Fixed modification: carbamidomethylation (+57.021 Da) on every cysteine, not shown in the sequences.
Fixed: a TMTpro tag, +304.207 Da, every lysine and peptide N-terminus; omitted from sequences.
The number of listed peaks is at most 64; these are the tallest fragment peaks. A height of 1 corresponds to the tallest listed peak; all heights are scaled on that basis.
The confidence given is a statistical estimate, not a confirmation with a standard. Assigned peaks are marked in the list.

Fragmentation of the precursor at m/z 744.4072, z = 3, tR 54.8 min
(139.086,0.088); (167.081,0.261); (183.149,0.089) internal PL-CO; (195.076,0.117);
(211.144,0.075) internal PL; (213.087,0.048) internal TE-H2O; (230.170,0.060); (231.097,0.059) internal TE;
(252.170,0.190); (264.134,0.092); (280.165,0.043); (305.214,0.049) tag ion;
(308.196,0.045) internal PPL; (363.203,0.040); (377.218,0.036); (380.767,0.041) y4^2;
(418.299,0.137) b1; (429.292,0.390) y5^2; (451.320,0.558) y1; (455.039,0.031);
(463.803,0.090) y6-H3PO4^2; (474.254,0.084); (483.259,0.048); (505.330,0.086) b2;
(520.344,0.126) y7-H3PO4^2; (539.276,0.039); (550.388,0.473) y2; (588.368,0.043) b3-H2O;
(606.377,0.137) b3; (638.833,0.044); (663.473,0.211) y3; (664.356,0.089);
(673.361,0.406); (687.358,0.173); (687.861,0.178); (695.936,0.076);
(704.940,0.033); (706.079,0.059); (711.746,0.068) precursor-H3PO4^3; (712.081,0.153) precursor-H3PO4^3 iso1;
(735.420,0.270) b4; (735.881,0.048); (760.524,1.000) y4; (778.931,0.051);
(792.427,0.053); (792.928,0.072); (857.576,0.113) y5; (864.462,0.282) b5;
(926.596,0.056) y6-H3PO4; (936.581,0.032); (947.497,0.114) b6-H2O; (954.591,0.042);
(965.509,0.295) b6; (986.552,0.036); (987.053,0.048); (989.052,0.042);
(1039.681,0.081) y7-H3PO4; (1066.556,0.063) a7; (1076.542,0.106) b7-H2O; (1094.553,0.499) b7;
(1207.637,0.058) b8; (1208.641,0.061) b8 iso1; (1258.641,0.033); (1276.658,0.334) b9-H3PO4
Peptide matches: {"LSTEETEIS(+79.97)PPLVK": "firm"}
Modified residues: phosphorylation on S9
Mass error: +0.1 ppm
Share of listed intensity explained: 70%
Taxon: Homo sapiens
Precursor neutral mass: 2230.200 Da
Order not shown by the fragments: none

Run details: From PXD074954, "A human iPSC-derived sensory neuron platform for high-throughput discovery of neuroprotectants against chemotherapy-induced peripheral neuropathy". The sample under study is from Homo sapiens. Sample details: run type: fraction series; extract: Fe-NTA phosphopeptide enrichment; fraction: 18. Proteins were cut into peptides with trypsin. Spectra were recorded on Orbitrap Ascend using HCD fragmentation.